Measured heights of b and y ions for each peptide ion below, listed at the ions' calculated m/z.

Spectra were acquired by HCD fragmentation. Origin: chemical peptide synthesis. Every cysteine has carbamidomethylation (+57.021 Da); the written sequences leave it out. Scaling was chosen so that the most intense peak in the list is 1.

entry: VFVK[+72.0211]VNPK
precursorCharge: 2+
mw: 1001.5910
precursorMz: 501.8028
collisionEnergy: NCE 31
mzs: [147.113,244.166,247.144,329.200,346.213,358.208,378.734,452.269,457.277,546.329,645.397,657.393,756.461,759.440,903.530]
intensities: [0.08,0.21,0.62,0.05,0.03,0.28,0.18,0.18,0.32,0.02,0.01,0.57,1.00,0.01,0.27]
annotation: ["y1","y2","b2","y5++","b3","y3","y6++","y7++","y4","b4","b5","y5","y6","b6","y7"]

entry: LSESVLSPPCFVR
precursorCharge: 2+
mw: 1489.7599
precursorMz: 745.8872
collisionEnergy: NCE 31
mzs: [175.119,201.123,274.187,330.166,388.200,417.198,421.256,516.266,581.286,629.350,678.339,689.345,716.383,775.392,862.424,975.508,1074.576,1161.609,1290.651,1316.656,1377.683]
intensities: [0.21,0.20,0.01,0.08,0.07,0.11,0.01,0.09,0.04,0.03,0.05,0.01,0.01,1.00,0.81,0.87,0.10,0.19,0.04,0.03,0.01]
annotation: ["y1","b2","y2","b3","y6++","b4","y3","b5","y4","b6","y5","y12++","b7","y6","y7","y8","y9","y10","y11","b12","y12"]

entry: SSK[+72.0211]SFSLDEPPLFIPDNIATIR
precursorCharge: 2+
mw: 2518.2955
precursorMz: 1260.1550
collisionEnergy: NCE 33
mzs: [175.119,288.203,375.187,389.251,460.288,462.219,573.372,687.415,733.922,899.495,1012.579,1159.647,1216.639,1272.731,1369.784,1466.837,1595.879,1710.906,1823.990,1911.022]
intensities: [0.20,0.07,0.09,0.05,0.04,0.04,0.04,0.28,0.23,0.91,0.21,0.18,0.07,0.05,0.25,1.00,0.09,0.13,0.07,0.06]
annotation: ["y1","y2","b3","y3","y4","b4","y5","y6","y13++","y8","y9","y10","y21++","y11","y12","y13","y14","y15","y16","y17"]

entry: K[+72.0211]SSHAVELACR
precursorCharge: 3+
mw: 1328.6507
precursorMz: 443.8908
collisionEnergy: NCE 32
mzs: [175.119,256.627,260.139,292.145,341.680,375.187,406.187,409.713,462.743,498.261,512.246,519.271,521.759,565.275,583.283,682.352,811.394,924.479,1155.546]
intensities: [1.00,0.85,0.01,0.63,0.35,0.16,0.09,0.07,0.08,0.11,0.83,0.02,0.01,0.02,0.79,0.24,0.29,0.01,0.02]
annotation: ["y1","b4++","y4++","b5++","b6++","b3","y3","y7++","b8++","b9++","b4","y4","y9++","y10++","b5","b6","b7","b8","b10"]